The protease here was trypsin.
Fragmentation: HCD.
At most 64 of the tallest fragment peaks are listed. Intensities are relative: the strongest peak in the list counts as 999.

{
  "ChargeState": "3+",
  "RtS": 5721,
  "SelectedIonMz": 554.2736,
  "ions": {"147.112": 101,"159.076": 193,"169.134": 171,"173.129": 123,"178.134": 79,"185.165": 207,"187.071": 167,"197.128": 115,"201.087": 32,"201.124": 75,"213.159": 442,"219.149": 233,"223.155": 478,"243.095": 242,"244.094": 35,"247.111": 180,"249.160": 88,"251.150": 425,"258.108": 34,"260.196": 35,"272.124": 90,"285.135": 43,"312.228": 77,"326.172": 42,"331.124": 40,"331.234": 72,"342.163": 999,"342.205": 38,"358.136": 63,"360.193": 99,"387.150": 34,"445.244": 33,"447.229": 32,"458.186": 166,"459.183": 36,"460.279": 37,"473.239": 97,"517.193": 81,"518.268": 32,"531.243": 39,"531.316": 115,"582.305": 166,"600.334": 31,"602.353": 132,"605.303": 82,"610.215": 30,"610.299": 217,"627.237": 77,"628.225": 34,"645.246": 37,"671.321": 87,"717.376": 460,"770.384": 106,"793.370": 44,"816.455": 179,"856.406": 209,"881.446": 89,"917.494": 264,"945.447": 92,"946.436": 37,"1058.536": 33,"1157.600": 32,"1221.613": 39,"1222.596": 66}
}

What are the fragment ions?
* 147.112 = y1
* 159.076 = a2
* 187.071 = b2
* 258.108 = internal-DAA
* 260.196 = y2
* 272.124 = internal-AAE
* 331.124 = internal-TND
* 331.234 = y3
* 358.136 = internal-NDQ
* 387.150 = internal-DAAE
* 459.183 = internal-TNDQ
* 460.279 = y4
* 517.193 = b5
* 531.316 = y5
* 602.353 = y6
* 627.237 = b6-H2O
* 628.225 = b6-NH3
* 645.246 = b6
* 717.376 = y7
* 816.455 = y8
* 917.494 = y9

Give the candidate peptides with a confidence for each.
DATNDQVTVDAAEAIK (near certain)

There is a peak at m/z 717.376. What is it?
The peak at m/z 717.376 is the ion y7, which here means the last 7 residues (DAAEAIK), charge 1+.

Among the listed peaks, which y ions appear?
y1, y2, y3, y4, y5, y6, y7, y8 and y9.

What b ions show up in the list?
b2, b5 and b6.